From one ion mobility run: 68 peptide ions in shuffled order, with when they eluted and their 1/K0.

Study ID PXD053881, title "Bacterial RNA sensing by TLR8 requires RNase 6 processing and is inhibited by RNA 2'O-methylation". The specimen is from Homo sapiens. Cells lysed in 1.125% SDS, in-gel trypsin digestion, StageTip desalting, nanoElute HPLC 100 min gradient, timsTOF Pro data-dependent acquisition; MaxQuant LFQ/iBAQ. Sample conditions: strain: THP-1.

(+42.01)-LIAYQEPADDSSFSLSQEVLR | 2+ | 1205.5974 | 86.1 min | 1.267
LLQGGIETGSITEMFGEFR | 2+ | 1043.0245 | 87.9 min | 1.169
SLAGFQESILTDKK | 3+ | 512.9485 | 53.2 min | 0.819
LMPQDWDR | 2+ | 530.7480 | 38.4 min | 0.832
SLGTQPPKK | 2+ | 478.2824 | 4.4 min | 0.821
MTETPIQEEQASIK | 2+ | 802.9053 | 38.6 min | 1.034
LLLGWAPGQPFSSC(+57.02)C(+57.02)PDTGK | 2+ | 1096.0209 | 80.8 min | 1.215
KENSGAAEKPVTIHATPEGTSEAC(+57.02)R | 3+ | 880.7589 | 13.7 min | 0.963
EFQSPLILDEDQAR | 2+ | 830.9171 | 66.6 min | 1.056
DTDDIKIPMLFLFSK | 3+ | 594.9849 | 91.4 min | 0.791
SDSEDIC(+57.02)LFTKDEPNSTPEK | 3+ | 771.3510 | 48.9 min | 0.884
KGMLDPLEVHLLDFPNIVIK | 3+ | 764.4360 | 88.6 min | 1.017
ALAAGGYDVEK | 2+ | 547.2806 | 24.1 min | 0.871
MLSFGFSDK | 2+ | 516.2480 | 60.9 min | 0.845
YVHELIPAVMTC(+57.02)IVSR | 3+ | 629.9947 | 77.3 min | 0.844
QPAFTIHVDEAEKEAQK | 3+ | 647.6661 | 38.9 min | 0.907
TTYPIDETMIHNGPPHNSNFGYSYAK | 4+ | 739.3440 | 59.2 min | 0.912
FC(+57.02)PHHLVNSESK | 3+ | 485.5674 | 9.2 min | 0.807
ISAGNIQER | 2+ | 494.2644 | 13.3 min | 0.828
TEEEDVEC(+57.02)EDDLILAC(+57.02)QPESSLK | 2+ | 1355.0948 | 70.9 min | 1.316
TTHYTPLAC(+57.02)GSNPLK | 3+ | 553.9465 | 33.8 min | 0.829
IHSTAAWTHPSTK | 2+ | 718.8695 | 9.5 min | 1.002
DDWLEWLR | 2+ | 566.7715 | 88.3 min | 0.867
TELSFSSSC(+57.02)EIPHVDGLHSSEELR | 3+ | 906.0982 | 64.6 min | 1.046
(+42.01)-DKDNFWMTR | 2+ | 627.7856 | 45.6 min | 0.913
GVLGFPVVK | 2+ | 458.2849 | 63.7 min | 0.808
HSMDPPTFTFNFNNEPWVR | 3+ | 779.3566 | 82.2 min | 0.891
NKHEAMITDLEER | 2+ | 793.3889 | 22.8 min | 1.058
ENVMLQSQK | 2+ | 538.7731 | 14.1 min | 0.863
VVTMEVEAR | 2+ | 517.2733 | 24.1 min | 0.866
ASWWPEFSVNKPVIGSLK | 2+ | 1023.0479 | 81.5 min | 1.253
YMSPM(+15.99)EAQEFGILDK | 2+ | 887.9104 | 66.8 min | 1.082
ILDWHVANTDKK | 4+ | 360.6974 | 28.8 min | 0.730
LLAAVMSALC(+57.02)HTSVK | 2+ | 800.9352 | 71.0 min | 1.130
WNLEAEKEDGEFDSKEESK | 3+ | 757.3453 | 36.7 min | 0.989
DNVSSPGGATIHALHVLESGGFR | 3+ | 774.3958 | 74.9 min | 0.942
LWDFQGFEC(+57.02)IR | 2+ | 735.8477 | 82.0 min | 0.995
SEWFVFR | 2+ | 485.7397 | 72.0 min | 0.801
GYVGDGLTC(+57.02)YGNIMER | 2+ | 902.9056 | 51.5 min | 1.098
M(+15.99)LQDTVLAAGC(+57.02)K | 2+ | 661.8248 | 34.9 min | 0.953
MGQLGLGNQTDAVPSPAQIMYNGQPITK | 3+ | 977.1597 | 79.8 min | 1.059
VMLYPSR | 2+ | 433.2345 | 27.3 min | 0.781
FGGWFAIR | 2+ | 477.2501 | 72.2 min | 0.791
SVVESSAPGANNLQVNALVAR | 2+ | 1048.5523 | 62.7 min | 1.221
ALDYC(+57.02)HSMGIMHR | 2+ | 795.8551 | 34.7 min | 1.041
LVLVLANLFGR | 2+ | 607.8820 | 89.7 min | 0.924
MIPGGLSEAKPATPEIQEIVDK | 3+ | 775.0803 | 67.9 min | 0.911
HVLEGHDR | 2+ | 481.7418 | 12.1 min | 0.815
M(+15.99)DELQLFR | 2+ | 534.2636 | 57.0 min | 0.850
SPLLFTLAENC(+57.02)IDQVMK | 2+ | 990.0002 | 93.1 min | 1.159
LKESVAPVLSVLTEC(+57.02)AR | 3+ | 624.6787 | 73.1 min | 0.857
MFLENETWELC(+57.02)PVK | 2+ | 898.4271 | 79.2 min | 1.127
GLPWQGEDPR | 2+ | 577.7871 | 43.4 min | 0.892
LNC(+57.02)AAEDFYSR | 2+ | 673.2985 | 36.0 min | 0.950
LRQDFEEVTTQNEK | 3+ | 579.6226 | 24.6 min | 0.850
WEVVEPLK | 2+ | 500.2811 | 55.1 min | 0.847
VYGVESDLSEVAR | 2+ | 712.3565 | 53.8 min | 0.977
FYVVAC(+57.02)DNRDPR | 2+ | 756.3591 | 26.9 min | 1.027
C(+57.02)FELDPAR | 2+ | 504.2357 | 36.5 min | 0.859
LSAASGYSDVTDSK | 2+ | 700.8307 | 26.4 min | 0.978
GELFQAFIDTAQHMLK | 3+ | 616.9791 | 91.2 min | 0.880
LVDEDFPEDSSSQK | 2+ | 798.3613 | 34.6 min | 1.032
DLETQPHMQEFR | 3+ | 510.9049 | 35.9 min | 0.830
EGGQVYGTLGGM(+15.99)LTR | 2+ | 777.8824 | 47.4 min | 1.007
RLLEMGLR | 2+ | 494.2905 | 34.0 min | 0.861
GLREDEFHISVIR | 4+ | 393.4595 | 51.2 min | 0.740
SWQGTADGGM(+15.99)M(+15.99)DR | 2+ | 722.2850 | 12.6 min | 0.945
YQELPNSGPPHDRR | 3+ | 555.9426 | 10.7 min | 0.787